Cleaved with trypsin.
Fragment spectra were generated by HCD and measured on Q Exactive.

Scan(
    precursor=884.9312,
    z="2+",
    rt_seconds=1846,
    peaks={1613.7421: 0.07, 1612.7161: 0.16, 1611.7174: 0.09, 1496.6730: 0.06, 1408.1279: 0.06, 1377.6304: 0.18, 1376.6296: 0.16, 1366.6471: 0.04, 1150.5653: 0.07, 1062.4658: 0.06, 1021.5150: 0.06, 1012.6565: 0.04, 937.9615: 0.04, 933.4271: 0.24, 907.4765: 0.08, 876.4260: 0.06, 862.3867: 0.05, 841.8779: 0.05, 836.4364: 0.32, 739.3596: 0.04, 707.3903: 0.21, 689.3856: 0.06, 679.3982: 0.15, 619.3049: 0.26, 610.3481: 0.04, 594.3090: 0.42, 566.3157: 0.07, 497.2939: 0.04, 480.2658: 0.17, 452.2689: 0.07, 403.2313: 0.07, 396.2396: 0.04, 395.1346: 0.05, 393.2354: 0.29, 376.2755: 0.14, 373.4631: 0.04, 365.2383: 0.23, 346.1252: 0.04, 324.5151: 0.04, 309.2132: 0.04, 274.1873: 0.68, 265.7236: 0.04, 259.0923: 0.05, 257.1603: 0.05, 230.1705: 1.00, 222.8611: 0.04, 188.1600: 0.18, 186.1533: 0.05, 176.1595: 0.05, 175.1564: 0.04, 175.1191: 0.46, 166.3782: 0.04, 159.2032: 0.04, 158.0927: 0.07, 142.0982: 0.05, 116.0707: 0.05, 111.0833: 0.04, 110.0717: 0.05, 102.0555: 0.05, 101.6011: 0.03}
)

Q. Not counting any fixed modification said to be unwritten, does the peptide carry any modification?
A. Yes. The peptide carries the following: a TMT 6/10/11-plex tag on the N-terminus.

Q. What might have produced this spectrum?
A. [+229.1629]-YSNIEANESEEVR
Probability correct: 0.99

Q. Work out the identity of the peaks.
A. y1+ = 175.1191, y2+ = 274.1873, y3+ = 403.2313, y5+ = 619.3049, y7+ = 862.3867, y8+ = 933.4271, y9+ = 1062.4658, y12+ = 1376.6296, b1+ = 393.2354, b2+ = 480.2658, b3+ = 594.3090, b4+ = 707.3903, b5+ = 836.4364, b6+ = 907.4765, b7+ = 1021.5150, b8+ = 1150.5653, y1-NH3+ = 158.0927, y2-NH3+ = 257.1603, b4-H2O+ = 689.3856, a1+ = 365.2383, a2+ = 452.2689, a3+ = 566.3157, a4+ = 679.3982, precursor-NH3++ = 876.4260, EE internal = 259.0923, ESE internal = 346.1252, Imm-E = 102.0555, tag ion = 230.1705, y12+ isotope = 1377.6304

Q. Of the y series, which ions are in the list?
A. y1, y2, y3, y5, y7, y8, y9 and y12.

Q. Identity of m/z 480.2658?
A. The ion at m/z 480.2658 is b2+, corresponding to the first 2 residues (YS), charge 1+.